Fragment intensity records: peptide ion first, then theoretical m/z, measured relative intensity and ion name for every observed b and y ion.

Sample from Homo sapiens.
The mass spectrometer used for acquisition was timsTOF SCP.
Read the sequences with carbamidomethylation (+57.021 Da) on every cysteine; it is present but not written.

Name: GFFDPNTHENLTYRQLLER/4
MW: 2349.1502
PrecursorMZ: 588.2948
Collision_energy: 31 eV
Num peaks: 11
352.166 88 b3
467.193 49 b4
596.346 86 y9 2+
653.367 100 y10 2+
717.889 100 y11 2+
786.418 68 y12 2+
814.489 54 y6
836.942 56 y13 2+
893.963 60 y14 2+
942.490 94 y15 2+
1000.003 98 y16 2+

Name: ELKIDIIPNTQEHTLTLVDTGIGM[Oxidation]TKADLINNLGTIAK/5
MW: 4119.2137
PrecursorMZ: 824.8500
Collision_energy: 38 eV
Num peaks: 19
331.234 42 y3
358.719 78 y7 2+
415.740 60 y8 2+
484.313 33 b4
489.303 100 y5
599.340 35 b5
602.387 43 y6
685.904 39 y13 2+
712.424 58 b6
716.430 48 y7
736.428 54 y14 2+
766.409 86 b13 2+
825.508 45 b7
830.473 88 y8
923.999 46 b16 2+
943.557 60 y9
1036.604 49 b9
1242.705 40 y12
1244.688 42 y24 2+

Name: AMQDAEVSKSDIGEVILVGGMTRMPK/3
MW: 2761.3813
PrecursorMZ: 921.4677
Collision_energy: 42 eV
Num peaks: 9
446.170 64 b4
731.330 59 b14 2+
800.949 100 y15 2+
832.351 55 b8
877.438 43 y8
943.482 14 b18 2+
960.445 54 b9
976.507 32 y9
1009.542 6 y19 2+

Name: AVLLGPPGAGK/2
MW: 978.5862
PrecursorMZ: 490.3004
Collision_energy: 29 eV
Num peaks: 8
284.197 28 b3
397.281 12 b4
429.246 32 y5
454.302 10 b5
526.298 58 y6
583.320 100 y7
696.404 66 y8
809.488 40 y9

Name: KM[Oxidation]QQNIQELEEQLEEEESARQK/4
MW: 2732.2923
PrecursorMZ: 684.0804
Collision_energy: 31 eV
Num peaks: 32
266.631 44 b4 2+
276.138 47 b2
323.652 98 b5 2+
380.195 72 b6 2+
404.196 53 b3
424.217 35 y7 2+
431.272 30 y3
444.224 47 b7 2+
502.310 26 y4
508.745 45 b8 2+
532.255 68 b4
553.260 38 y9 2+
565.287 28 b9 2+
589.342 4 y5
609.802 68 y10 2+
629.808 57 b10 2+
646.298 100 b5
673.831 72 y11 2+
694.330 23 b11 2+
718.384 46 y6
738.352 98 y12 2+
759.382 26 b6
802.874 36 y13 2+
847.427 17 y7
859.416 44 y14 2+
887.440 39 b7
923.937 65 y15 2+
976.469 37 y8
987.966 54 y16 2+
1016.483 22 b8
1105.512 18 y9
1218.596 41 y10

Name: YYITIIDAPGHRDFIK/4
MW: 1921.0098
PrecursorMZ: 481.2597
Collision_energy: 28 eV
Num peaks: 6
485.267 90 y8 2+
541.266 77 b4
741.907 100 y13 2+
882.461 28 b7
969.526 77 y8
1155.591 71 y10